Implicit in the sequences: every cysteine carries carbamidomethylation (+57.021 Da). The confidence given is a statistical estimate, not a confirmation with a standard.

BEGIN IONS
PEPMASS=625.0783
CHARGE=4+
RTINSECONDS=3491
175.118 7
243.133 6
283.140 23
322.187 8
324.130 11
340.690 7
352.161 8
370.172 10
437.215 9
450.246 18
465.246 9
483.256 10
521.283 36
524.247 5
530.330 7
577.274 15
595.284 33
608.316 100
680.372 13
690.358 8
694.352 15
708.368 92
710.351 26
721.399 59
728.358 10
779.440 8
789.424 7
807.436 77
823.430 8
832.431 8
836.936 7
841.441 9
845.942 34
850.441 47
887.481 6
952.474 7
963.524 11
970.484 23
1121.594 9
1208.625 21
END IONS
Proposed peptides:
  GEHISAIVPGQSISGTLELSAQFR: almost certain, 99%
Modifications: none; Calculated mass: 2496.2973 Da; Mass error: -5.3 ppm; Matched intensity: 84%; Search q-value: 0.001; Source protein: SWI/SNF global transcription activator complex subunit SWP82 (SWP82, P43554); Protein positions: 296-319; Residues whose order the peaks leave open: G1-H3, P9-I13, G15-T16
Assignments: 175.12 is y1 | 243.13 is internal-LE | 283.14 is internal-PGQ | 322.19 is y2 | 324.13 is b3 | 370.17 is internal-PGQS | 437.22 is b4 | 450.25 is y3 | 483.26 is internal-PGQSI | 521.28 is y4 | 524.25 is b5 | 577.27 is b6-18 | 595.28 is b6 | 608.32 is y5 | 680.37 is a7 | 690.36 is b7-18 | 708.37 is b7 | 721.40 is y6 | 779.44 is a8 | 789.42 is b8-18 | 807.44 is b8 | 832.43 is y7-18 | 836.94 is y16-18^2 | 845.94 is y16^2 | 850.44 is y7 | 963.52 is y8 | 1121.59 is y10 | 1208.63 is y11

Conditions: The material is from Saccharomyces cerevisiae. Experimental condition: material: purified SWI/SNF complex bound to nucleosomes; treatment: BS3 crosslinking; dose: 115 uM BS3; time: 2 h crosslinking. Cleaved with trypsin. These are HCD spectra acquired on LTQ Orbitrap Elite.